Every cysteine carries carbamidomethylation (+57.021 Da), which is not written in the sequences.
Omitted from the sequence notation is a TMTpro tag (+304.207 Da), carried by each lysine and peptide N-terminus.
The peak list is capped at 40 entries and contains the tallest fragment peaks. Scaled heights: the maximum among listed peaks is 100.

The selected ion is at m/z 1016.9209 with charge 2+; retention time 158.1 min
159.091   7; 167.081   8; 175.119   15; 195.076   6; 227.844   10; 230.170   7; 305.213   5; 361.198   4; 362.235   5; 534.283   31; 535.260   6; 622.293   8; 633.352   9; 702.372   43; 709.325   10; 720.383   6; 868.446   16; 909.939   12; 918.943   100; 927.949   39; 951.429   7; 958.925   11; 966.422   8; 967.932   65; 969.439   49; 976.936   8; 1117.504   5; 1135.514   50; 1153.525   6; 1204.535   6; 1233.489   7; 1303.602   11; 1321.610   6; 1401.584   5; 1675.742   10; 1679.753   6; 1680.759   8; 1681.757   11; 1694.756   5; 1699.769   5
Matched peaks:
175.12 → y1 +R
361.20 → y2 +W
535.26 → y4 +SS
622.29 → y5 +S
709.33 → y6 +S
969.44 → y8 +PY
1233.49 → y10 +PS[Phospho]
362.24 → b1 +G
534.28 → b3 +GD
633.35 → b4 +V
951.43 → y8-H2O
1135.51 → y10-H3PO4
1401.58 → y12-H3PO4
702.37 → b5-H3PO4
966.42 → b7-H3PO4
967.93 → p-H3PO4++
159.09 → Imm-W
305.21 → whole tag
ID: GGDVS[Phospho]PS[Phospho]PYSSSSWR
Chance of being right: 99%
PTMs: phosphorylation on S5 and phosphorylation on S7; Molecular formula: C75[13C]7H124N20[15N]2O34P2; Precursor mass error: -1.4 ppm; Backbone bonds with an ion: 10 of 14; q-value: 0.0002; Protein match: Cyclin-dependent kinase 13 (CDK13, Q14004); Measured neutral mass: 2031.827 Da

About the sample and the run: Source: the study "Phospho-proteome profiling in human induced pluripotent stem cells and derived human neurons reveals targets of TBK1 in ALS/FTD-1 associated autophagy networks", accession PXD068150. Taxon: Homo sapiens. Sample details: method: TMTpro 18-plex, Orbitrap HCD MS2. Cleaved with trypsin. For these spectra the fragmentation method was HCD.